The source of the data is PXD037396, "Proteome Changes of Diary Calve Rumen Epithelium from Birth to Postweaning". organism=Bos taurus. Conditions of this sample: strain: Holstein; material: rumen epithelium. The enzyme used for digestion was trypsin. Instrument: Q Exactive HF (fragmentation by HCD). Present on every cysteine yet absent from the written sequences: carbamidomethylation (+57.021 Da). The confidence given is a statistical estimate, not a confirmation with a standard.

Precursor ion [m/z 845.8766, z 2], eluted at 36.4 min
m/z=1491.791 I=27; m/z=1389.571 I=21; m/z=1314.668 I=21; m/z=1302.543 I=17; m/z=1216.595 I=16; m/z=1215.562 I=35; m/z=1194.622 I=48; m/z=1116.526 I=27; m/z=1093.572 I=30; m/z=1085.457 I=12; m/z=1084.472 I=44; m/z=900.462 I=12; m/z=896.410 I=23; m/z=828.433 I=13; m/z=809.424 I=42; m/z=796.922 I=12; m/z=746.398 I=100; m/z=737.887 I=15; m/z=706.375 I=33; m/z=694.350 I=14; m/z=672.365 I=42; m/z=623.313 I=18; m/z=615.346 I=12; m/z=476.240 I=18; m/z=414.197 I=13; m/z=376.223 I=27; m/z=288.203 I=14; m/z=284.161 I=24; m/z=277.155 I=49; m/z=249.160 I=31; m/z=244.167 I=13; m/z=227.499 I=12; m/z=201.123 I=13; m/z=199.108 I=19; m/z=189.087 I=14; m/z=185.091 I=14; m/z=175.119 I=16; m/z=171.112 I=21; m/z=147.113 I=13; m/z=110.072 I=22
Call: STLSSMGMSDAFNQSK
Probability: 0.99
Modifications: none; Formula: C68H111N19O27S2; Mass error: +2.9 ppm; Cleavages seen: 9 of 15; Taxon: Bos taurus; Observed mass: 1689.739 Da
Labelled peaks: y1 (147.113), y5 (623.313), y6 (694.350), y8 (896.410), y10 (1084.472), y12 (1302.543), y13 (1389.571), b2 (189.087), b5 (476.240), b3-H2O (284.161)